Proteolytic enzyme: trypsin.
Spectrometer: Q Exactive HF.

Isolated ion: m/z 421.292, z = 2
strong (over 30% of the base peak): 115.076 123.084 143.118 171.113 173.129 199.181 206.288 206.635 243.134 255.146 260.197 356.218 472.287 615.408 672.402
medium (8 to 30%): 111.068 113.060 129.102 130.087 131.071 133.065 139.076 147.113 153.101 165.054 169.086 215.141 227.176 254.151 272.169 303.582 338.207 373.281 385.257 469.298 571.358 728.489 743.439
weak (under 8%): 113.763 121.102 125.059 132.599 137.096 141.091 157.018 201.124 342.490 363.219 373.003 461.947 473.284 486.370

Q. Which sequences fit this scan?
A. LLELILK
Reliability: fairly confident
Alternatives: -

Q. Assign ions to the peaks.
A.
- 199.181: a2
- 356.218: b3
- 260.197: y2
- 615.408: y5
- 227.176: b2
- 147.113: y1
- 373.281: y3
- 130.087: y1-NH3
- 728.489: y6
- 129.102: y1-H2O
- 469.298: b4
- 338.207: b3-H2O
- 486.370: y4